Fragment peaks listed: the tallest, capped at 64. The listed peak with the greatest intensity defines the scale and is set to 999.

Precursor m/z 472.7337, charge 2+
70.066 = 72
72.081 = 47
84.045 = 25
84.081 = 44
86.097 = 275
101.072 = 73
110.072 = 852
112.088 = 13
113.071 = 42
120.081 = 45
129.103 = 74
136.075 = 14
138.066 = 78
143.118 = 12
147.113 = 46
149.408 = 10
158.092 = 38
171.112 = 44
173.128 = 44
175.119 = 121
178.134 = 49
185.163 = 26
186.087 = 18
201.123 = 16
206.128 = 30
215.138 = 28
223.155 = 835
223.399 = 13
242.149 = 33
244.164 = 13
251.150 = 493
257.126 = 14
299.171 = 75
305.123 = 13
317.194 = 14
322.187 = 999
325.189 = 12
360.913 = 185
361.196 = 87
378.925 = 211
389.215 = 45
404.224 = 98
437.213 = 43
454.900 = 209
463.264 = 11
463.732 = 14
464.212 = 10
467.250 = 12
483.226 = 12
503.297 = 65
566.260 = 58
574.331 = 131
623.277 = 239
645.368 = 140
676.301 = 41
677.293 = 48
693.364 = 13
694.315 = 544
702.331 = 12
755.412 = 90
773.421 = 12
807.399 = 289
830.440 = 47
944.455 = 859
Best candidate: HIQEDFR
ID confidence: confident, 99%
Close rivals: none close
Theoretical neutral mass: 943.4512 Da; Precursor mass error: +1.8 ppm; Explained intensity: 74%; Bonds covered: 6 of 6; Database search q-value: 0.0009; Neutral mass: 943.453 Da
Labelled peaks:
322.187 → y2
944.455 → p
110.072 → immonium H
223.155 → a2
694.315 → y5
251.150 → b2
807.399 → y6
86.097 → immonium L/I
623.277 → b5
175.119 → y1
361.196 → b3-H2O
101.072 → immonium Q
566.260 → y4
677.293 → y5-NH3
120.081 → immonium F
437.213 → y3
676.301 → y5-H2O
158.092 → y1-NH3
242.149 → internal-IQ
84.045 → immonium E-H2O
112.088 → immonium R-NH3

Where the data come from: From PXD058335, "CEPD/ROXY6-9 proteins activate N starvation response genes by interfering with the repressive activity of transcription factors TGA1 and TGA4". The material is from Arabidopsis thaliana. Experimental condition: strain: Col-0; material: root; treatment: biotin 150 µM, 1 h; extract: streptavidin pull-down of biotinylated proteins. Digestion of the proteins employed trypsin. The peptides were measured on Q Exactive HF. Charge deconvolution was applied to those fragments whose charge was readable.